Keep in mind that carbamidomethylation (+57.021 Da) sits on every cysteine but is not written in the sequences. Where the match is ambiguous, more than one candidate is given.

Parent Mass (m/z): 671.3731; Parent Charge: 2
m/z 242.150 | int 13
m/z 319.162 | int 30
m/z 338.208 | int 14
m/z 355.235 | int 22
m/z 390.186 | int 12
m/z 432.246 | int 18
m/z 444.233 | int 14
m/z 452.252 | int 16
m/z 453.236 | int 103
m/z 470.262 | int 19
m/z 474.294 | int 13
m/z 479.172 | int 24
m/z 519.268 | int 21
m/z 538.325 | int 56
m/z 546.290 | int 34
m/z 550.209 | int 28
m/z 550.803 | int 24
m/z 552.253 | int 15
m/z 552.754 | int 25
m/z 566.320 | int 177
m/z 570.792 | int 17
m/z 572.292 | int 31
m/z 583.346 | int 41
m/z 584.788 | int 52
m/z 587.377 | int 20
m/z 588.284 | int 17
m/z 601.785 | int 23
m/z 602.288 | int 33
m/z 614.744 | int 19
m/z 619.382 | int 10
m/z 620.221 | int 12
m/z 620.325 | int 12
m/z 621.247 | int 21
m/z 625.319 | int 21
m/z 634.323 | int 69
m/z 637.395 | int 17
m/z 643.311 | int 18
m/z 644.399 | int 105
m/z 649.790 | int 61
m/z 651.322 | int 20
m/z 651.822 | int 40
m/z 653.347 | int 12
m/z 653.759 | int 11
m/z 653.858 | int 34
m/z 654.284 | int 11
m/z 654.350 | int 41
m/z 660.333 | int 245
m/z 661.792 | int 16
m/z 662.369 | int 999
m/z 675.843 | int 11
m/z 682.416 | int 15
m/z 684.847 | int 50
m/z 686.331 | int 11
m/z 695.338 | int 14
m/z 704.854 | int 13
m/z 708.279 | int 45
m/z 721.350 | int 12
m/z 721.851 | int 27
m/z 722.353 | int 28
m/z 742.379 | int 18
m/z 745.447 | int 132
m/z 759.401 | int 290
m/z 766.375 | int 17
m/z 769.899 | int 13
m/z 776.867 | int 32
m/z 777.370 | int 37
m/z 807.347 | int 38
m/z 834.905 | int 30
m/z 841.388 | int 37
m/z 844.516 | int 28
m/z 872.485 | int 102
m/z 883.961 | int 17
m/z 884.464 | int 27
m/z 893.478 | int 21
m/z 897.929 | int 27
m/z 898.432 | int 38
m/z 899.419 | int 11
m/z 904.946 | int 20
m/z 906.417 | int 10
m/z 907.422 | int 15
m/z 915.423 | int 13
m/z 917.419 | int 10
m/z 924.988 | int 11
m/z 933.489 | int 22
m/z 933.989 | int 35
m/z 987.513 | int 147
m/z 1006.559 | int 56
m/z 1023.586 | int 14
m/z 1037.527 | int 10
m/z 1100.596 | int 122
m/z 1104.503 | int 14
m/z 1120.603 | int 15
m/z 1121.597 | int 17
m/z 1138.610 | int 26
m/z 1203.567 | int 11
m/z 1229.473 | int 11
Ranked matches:
  QLLDIVNNLDGK, very high
Mods: none | Molecular formula: C58H100N16O20 | Calculated mass: 1340.7300 Da | Mass error: +1.2 ppm | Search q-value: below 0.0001 | Precursor neutral mass: 1340.732 Da | Order not shown by the fragments: Q1-L2, G11-K12
Identified fragments:
p-H2O 2+: 662.369
y7: 759.401
y6: 660.333
b5-NH3: 566.320
y9: 987.513
y10: 1100.596
b4-NH3: 453.236
y8: 872.485
b9-NH3: 1006.559
b5: 583.346
y5: 546.290
y3: 319.162
b10: 1138.610
y10 2+: 550.803
b3: 355.235
b8-NH3: 893.478
b4: 470.262
y7-NH3: 742.379
y6-NH3: 643.311
y4: 432.246
b10-H2O M+1: 1121.597
b4-H2O: 452.252
b10-H2O: 1120.603
b6: 682.416
b3-NH3: 338.208
b9: 1023.586
b2: 242.150

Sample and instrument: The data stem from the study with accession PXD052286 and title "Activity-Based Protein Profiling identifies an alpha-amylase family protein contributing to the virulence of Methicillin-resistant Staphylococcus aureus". The sample was obtained from Staphylococcus aureus. Cleavage enzyme: trypsin. Precursors were fragmented using CID; instrument: LTQ Orbitrap.